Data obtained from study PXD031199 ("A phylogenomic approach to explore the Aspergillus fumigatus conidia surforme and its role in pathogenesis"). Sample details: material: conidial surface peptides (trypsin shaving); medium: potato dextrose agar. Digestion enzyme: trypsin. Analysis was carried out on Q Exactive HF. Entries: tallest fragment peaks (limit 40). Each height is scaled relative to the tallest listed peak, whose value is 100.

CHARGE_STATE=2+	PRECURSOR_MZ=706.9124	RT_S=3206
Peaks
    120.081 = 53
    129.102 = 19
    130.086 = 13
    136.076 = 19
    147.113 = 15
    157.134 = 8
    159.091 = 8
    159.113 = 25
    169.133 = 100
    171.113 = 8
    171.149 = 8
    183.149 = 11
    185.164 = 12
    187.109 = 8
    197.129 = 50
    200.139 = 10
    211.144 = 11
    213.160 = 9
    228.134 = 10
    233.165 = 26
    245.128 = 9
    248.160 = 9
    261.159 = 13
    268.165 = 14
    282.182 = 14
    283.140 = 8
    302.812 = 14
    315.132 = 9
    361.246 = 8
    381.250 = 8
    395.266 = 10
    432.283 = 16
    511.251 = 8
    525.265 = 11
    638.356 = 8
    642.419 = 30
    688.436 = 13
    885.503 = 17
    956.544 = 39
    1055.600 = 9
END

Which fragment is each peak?
120.081 imm F
129.102 y1-H2O
130.086 y1-NH3
147.113 y1
228.134 internal VAG
233.165 a2
248.160 y2
261.159 b2
268.165 internal PVA
282.182 internal PIA
315.132 internal AGGE
361.246 y3
395.266 internal PIAL
432.283 y4
511.251 internal PVAGGE
642.419 y6
885.503 y9
956.544 y10
1055.600 y11

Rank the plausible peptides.
LFPVAGGEPIALTK
Match confidence: near certain, 99%

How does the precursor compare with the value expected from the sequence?
Theoretical m/z 706.9110; mass error +1.9 ppm.

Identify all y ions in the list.
y1, y2, y3, y4, y6, y9, y10 and y11.

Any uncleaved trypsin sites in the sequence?
None present.